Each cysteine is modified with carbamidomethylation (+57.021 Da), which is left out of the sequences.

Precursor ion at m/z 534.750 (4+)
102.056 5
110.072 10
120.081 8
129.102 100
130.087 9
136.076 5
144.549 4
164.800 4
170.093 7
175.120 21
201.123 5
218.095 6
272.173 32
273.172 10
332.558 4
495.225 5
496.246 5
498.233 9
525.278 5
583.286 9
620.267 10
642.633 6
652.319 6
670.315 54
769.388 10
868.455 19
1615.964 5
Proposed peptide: DLRHTENEEDKVSSSSFR (90%)
Modified residues: none
Elemental formula: C87H138N28O35
Calculated monoisotopic mass: 2134.9879 Da
Intensity explained: 37%
Bond coverage: 6 of 17
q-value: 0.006
Protein match: Bifunctional coenzyme A synthase (COASY, Q13057)
Position in protein: 320-337
Order not fixed by the main ion series: D1-E8, E9-D10, S14-F17
Peaks accounted for:
102.056 5 Imm-E
110.072 10 Imm-H
120.081 8 Imm-F
129.102 100 n/a
130.087 9 n/a
136.076 5 n/a
144.549 4 n/a
164.800 4 n/a
170.093 7 n/a
175.120 21 y1
201.123 5 a2
218.095 6 n/a
272.173 32 n/a
273.172 10 n/a
332.558 4 n/a
495.225 5 n/a
496.246 5 n/a
498.233 9 b8++
525.278 5 n/a
583.286 9 y5
620.267 10 b10++
642.633 6 n/a
652.319 6 n/a
670.315 54 y6
769.388 10 y7
868.455 19 n/a
1615.964 5 n/a

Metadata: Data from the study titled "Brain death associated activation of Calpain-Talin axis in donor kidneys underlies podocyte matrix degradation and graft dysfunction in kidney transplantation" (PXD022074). Material from Homo sapiens was analysed. Protease used: trypsin. Instrument | Q Exactive HF.